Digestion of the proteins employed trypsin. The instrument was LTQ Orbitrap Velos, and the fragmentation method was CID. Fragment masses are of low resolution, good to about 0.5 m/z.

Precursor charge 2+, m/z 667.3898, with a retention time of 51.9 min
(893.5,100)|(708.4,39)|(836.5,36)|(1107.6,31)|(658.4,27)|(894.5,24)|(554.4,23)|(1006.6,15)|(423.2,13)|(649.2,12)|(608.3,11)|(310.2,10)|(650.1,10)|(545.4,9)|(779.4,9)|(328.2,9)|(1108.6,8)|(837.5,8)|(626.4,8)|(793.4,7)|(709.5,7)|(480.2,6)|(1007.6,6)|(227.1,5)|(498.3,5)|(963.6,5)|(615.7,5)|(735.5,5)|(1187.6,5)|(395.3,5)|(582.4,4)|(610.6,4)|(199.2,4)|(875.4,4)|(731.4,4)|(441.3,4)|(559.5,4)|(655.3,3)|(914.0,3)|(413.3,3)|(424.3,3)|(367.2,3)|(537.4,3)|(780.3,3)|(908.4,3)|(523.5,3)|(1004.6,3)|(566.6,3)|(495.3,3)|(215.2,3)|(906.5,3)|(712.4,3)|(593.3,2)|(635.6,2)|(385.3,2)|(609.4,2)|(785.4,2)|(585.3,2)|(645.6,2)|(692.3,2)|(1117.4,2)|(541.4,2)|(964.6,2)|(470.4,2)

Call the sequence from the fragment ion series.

The precursor at m/z 667.3898, charge 2+, has a neutral mass of 1332.765 Da.

y ladder, read from the C-terminal end, beginning with water plus a proton (19.018):
y? 708.4: +689.4 = a stretch that the mass alone does not identify
y? 779.4: +71.0 = A
y? 836.5: +57.1 = G
y? 893.5: +57.0 = G
y? 1006.6: +113.1 = L/I
y? 1107.6: +101.0 = T
Remaining mass between the last y ion and MH+: 226.2 = a gap that may be E + P, or L/I + L/I (this step gives no order)

b series, reading in from the N-terminus, initial value a proton (1.007):
b2 227.1: +226.1 = a gap that may be E + P, or L/I + L/I (this step gives no order)
b3 328.2: +101.1 = T
b4 441.3: +113.1 = L/I
b5 498.3: +57.0 = G
b? 626.4: +128.1 = a gap that may be K/Q, or A + G (this step gives no order)
b? 1187.6: +561.2 = a stretch that the mass alone does not identify
End of the b ladder to MH+ - H2O: 128.2 = K/Q

Combined: [226.1]TLGGA[561.2](K/Q). These steps give only the mass of each gap. Leu and Ile weigh the same, so both are written L.

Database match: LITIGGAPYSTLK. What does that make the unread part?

LI accounts for the 226.1 gap (calc. 226.168).
PYSTL accounts for the 561.2 gap (calc. 561.280).
The peptide's calculated mass is 1332.765 Da.

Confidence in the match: firm, 99%
Matched peaks:
* 199.2 = a2
* 227.1 = b2
* 310.2 = b3-H2O
* 328.2 = b3
* 413.3 = a4
* 423.2 = b4-H2O
* 441.3 = b4
* 470.4 = a5
* 498.3 = b5
* 537.4 = b6-H2O
* 545.4 = y11-H2O^2+
* 554.4 = y11^2+
* 593.3 = y5-H2O
* 608.3 = b7-H2O
* 609.4 = b7-H2O iso1
* 626.4 = b7
* 658.4 = precursor-H2O^2+
* 708.4 = y6
* 709.5 = y6 iso1
* 779.4 = y7
* 780.3 = y7 iso1
* 836.5 = y8
* 837.5 = y8 iso1
* 875.4 = y9-H2O
* 893.5 = y9
* 894.5 = y9 iso1
* 1006.6 = y10
* 1007.6 = y10 iso1
* 1107.6 = y11
* 1108.6 = y11 iso1
* 1187.6 = b12